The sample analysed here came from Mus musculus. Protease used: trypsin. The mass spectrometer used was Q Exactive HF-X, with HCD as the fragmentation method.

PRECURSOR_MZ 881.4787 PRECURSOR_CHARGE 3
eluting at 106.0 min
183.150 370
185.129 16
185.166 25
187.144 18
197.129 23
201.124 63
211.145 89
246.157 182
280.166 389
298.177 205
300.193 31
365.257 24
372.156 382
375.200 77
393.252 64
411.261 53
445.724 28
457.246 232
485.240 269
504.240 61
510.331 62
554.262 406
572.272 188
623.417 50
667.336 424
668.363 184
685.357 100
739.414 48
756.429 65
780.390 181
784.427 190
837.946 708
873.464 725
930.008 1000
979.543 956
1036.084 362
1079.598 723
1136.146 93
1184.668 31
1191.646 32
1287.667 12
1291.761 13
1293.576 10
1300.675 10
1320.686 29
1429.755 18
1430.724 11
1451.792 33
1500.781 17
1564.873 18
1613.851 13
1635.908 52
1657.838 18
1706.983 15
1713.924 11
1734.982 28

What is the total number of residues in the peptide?
Residue count: 23.

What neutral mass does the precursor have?
M = (m/z − 1.00728) × 3 = 2641.414 Da.

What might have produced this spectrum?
{"(pyro)-QYPISLVLAPTRELAVQIYEEAR": "near certain"}

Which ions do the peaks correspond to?
246.157 is y2; 375.200 is y3; 504.240 is y4; 780.390 is y6; 1191.646 is y10; 1320.686 is y11; 837.946 is y14 2+; 873.464 is y15 2+; 930.008 is y16 2+; 979.543 is y17 2+; 1036.084 is y18 2+; 1079.598 is y19 2+; 1136.146 is y20 2+; 1184.668 is y21 2+; 372.156 is b3; 485.240 is b4; 572.272 is b5; 685.357 is b6; 784.427 is b7; 1451.792 is b13; 1564.873 is b14; 1635.908 is b15; 1734.982 is b16; 445.724 is y7-H2O 2+; 554.262 is b5-H2O; 457.246 is a4; 756.429 is a7; 1706.983 is a16; 183.150 is int PI-CO; 185.129 is int LA; 201.124 is int IS; 211.145 is int PI; 280.166 is int PIS-H2O; 298.177 is int PIS; 300.193 is int SLV; 411.261 is int PISL; 510.331 is int PISLV; 623.417 is int PISLVL

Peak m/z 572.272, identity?
The ion observed at m/z 572.272 is b5. It represents the first 5 residues (QYPIS), charge 1+.